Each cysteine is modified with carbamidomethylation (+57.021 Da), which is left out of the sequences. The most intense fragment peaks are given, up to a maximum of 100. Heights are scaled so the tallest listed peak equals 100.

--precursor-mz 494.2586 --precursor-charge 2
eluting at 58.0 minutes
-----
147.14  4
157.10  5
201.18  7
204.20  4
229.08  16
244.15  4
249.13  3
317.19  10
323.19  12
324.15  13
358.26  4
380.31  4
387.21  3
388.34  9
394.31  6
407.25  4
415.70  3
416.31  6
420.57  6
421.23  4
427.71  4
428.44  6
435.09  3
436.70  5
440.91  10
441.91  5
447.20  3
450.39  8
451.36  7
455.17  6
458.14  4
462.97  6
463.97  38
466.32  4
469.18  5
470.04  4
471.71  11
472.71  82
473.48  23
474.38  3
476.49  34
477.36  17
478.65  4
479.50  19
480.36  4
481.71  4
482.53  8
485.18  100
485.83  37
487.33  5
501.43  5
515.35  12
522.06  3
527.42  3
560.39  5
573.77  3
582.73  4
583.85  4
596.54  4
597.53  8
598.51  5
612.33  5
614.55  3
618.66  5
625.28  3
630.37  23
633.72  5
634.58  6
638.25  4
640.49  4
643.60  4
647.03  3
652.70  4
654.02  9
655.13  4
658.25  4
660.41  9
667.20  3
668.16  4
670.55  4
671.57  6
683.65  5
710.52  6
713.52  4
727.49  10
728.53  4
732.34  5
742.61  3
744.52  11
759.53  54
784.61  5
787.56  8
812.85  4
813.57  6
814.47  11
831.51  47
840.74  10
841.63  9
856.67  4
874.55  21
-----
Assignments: 147.14 y1, 428.44 y4, 515.35 y5, 630.37 y6, 744.52 y7, 831.51 y8, 157.10 b1, 244.15 b2, 358.26 b3, 560.39 b5, 727.49 y7-NH3, 814.47 y8-NH3, 485.18 p-H2O 2+, 728.53 y7-NH3 13C
Top candidate: [Carbamyl]-ISNDSPIAK
Match confidence: 85%
PTMs: carbamylation on the N-terminus
Chemical formula: C41H70N12O16
Calculated monoisotopic mass: 986.5033 Da
Precursor mass error: -0.6 ppm
Matched intensity: 25%
From protein: Transcription elongation factor GreA (greA, P80240)
Organism: Bacillus subtilis
Stretches of unproven order: P6-A8

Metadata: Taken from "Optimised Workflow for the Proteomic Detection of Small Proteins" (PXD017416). Organism(s): Bacillus subtilis subsp. subtilis str. 168. The sample: strain: 168 trp+; material: cells; extract: Lys-C digest; method: LTQ Orbitrap Elite, CID. Fragment ions were generated by CID. The fragment scans are low resolution (about ±0.5 m/z).